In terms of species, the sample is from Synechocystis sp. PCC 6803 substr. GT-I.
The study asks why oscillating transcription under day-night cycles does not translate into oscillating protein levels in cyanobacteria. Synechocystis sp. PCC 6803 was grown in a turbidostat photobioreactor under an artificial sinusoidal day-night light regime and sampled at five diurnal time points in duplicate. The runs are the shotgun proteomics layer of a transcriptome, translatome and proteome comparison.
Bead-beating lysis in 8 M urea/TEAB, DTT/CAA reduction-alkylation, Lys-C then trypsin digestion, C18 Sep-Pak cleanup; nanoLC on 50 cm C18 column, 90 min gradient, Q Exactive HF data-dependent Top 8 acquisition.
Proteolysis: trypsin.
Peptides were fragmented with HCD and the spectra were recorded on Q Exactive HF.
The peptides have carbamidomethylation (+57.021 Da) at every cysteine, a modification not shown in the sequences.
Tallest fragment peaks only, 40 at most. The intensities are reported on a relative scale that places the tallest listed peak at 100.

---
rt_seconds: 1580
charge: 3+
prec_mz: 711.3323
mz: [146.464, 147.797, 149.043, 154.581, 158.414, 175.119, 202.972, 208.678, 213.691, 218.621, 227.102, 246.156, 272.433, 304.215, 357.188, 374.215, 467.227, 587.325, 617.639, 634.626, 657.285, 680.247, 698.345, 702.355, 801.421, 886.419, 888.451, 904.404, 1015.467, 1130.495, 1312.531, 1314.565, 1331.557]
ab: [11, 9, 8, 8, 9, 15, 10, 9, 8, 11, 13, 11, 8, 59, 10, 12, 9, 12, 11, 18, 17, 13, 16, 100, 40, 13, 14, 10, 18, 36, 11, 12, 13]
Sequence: [+26.0157]-EAVRTDSTEDNSVDNVQAR
Match confidence: 0.90
Lower-ranked matches: -
Monoisotopic mass: 2130.9778 Da | Error: -1.3 ppm | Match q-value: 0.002 | Protein match: Protein translocase subunit SecE (secE, P38382) | Location: 5-23 | Protein's organism: Synechocystis sp. | Precursor neutral mass: 2130.975 Da
Fragment ions: 175.119 -> y1 | 246.156 -> y2 | 374.215 -> y3 | 587.325 -> y5 | 702.355 -> y6 | 801.421 -> y7 | 888.451 -> y8 | 227.102 -> b2 | 698.345 -> b6 | 886.419 -> b8 | 1015.467 -> b9 | 1130.495 -> b10 | 1331.557 -> b12 | 357.188 -> y3-NH3 | 657.285 -> b12-H2O 2+